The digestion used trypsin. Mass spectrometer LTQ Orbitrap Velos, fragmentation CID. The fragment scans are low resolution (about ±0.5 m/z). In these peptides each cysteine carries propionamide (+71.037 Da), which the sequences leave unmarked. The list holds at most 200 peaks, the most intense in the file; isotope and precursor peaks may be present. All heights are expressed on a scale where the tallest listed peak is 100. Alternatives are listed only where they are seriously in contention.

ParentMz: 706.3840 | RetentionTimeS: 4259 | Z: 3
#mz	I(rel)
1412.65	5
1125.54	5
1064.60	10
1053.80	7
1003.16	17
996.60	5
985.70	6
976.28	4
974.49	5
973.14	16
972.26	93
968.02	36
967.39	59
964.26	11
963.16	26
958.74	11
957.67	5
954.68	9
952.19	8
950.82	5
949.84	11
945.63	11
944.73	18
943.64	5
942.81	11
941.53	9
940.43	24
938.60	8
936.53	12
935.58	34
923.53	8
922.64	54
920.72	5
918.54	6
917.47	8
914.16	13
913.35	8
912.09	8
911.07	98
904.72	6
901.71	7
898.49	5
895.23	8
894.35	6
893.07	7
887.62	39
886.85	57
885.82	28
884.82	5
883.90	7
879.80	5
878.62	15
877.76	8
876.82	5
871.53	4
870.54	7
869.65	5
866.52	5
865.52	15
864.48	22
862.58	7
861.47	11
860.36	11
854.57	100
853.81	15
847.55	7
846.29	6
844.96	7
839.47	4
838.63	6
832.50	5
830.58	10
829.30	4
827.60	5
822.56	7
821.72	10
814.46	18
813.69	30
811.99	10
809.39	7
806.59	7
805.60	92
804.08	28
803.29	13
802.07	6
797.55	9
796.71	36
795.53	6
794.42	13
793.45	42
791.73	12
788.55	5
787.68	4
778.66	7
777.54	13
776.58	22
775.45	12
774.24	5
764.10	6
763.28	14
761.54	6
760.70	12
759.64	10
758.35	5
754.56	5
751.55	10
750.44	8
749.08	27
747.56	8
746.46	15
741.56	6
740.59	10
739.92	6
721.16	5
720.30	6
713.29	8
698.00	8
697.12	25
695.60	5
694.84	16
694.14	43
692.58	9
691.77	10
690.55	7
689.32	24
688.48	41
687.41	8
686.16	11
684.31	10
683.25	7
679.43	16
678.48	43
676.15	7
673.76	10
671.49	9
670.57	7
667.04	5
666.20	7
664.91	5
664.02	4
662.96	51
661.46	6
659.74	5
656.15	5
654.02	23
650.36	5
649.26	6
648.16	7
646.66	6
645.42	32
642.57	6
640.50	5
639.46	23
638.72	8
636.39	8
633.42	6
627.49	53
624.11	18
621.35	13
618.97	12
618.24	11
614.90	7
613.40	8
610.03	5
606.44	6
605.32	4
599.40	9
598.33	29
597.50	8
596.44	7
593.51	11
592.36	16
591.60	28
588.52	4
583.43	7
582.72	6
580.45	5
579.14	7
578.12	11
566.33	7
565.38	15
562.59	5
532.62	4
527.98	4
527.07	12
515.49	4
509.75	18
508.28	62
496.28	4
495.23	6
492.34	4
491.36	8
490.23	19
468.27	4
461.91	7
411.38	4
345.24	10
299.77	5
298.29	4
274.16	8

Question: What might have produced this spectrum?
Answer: RLEGNIGSILEAADGIYAVR
Chance of being right: 0.99

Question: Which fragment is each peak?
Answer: 274.16 y2 +VR, 345.24 y3 +A, 508.28 y4 +Y, 621.35 y5 +I, 678.48 y6 +G, 793.45 y7 +D, 864.48 y8 +A, 935.58 y9 +A, 1064.60 y10 +E, 860.36 y17++, 827.60 b8, 940.43 b9 +I, 627.49 b12++ +LEA, 662.96 b13++ +A, 749.08 b15++ +DG, 805.60 b16++ +I, 886.85 b17++ +Y, 922.64 b18++ +A, 972.26 b19++ +V, 775.45 y7-H2O, 796.71 b16-H2O++, 679.43 y6 13C, 794.42 y7 13C, 865.52 y8 13C, 936.53 y9 13C, 941.53 b9 13C

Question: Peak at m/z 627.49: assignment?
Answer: The signal at m/z 627.49 corresponds to b12++, namely the first 12 residues (RLEGNIGSILEA), charge 2+.

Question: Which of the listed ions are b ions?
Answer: b8, b9, b12, b13, b15, b16, b17, b18 and b19.